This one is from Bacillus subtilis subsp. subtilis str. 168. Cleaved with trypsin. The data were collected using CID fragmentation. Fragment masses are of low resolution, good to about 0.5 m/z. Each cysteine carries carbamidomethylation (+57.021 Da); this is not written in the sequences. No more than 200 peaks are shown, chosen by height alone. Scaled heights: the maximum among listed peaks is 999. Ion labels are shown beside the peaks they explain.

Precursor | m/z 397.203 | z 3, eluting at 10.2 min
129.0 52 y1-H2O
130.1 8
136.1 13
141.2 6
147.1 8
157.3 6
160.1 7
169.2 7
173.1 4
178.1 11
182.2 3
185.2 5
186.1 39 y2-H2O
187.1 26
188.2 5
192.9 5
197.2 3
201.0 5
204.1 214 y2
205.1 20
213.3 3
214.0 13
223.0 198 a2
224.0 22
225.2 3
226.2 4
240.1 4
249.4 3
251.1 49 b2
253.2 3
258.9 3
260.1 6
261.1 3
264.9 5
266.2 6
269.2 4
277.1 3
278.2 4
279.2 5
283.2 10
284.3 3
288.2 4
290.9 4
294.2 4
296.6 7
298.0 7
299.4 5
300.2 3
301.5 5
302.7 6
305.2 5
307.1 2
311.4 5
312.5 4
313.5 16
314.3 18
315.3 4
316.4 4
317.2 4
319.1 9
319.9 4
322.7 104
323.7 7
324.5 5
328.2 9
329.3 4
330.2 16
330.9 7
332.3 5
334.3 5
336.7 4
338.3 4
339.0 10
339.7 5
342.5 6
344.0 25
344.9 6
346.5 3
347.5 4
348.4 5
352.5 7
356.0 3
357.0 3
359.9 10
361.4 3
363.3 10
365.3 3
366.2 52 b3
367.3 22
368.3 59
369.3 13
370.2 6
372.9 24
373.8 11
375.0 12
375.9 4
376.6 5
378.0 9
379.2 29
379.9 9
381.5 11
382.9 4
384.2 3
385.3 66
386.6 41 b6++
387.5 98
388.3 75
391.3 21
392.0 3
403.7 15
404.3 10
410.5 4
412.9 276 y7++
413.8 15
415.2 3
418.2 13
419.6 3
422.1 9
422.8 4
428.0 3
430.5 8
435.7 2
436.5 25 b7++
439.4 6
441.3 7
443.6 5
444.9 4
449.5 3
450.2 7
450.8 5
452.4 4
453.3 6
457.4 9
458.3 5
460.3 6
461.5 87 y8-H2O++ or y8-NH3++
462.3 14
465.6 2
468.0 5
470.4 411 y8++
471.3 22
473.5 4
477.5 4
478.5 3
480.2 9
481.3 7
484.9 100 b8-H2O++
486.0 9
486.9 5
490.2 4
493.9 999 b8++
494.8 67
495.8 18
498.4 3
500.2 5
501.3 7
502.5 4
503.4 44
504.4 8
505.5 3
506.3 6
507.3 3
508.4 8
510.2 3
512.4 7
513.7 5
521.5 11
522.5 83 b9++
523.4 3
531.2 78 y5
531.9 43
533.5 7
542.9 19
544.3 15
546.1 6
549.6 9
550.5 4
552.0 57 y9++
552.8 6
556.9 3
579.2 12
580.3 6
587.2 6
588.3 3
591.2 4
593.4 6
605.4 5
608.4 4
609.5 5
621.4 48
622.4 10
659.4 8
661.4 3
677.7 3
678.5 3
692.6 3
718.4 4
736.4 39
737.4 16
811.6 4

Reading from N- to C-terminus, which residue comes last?
K, that is, lysine.

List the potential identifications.
SYDHRIVDGK - 99%

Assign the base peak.
m/z 493.9 is identified as b8++, representing the first 8 residues (SYDHRIVD), charge 2+.

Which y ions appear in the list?
y2, y5, y7, y8 and y9.

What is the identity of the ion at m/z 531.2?
The m/z 531.2 peak is y5, meaning the last 5 residues (IVDGK), charge 1+.

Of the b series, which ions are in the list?
b2, b3, b6, b7, b8 and b9.